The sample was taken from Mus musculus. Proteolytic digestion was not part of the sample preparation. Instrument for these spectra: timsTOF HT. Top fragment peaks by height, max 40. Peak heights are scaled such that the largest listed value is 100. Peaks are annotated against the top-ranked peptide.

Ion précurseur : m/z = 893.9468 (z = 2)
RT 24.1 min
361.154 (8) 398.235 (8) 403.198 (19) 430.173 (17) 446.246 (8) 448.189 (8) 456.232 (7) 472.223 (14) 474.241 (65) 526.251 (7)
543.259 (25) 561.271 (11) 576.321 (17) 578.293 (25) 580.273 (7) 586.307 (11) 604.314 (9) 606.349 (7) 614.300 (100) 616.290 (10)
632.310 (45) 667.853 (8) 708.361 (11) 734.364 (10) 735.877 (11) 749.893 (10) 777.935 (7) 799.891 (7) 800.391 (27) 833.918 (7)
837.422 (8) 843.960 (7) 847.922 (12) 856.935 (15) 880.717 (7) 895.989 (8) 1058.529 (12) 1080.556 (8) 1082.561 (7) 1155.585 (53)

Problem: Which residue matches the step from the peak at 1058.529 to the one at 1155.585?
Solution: The spacing comes out at 97.056. That corresponds to proline (P), residue mass 97.053.

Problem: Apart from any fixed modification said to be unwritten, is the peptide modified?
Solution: Modifications to report: none.

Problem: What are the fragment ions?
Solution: 614.30 = b7-H2O; 474.24 = b5; 1155.59 = y10; 632.31 = b7; 578.29 = y10++; 543.26 = b6-H2O; 403.20 = b4; 576.32 = y5; 847.92 = b16-NH3++; 1058.53 = y9; 561.27 = b6; 734.36 = b14++; 604.31 = a7; 446.25 = a5; 580.27 = int(PPQEQ); 456.23 = b5-H2O; 799.89 = b15++

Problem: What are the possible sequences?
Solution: ASMLASAPPQEQKQMLG
Certainty: good
Other possibilities: ASM[Oxidation]LAAAPPQEQKQMLG [speculative]

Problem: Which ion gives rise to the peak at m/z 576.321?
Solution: Peak m/z 576.321 -> y5: the last 5 residues (KQMLG), charge 1+.

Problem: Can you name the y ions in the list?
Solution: y5, y9 and y10.

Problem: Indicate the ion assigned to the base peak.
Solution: That peak, m/z 614.300, is b7-H2O: the first 7 residues (ASMLASA), charge 1+ after loss of water.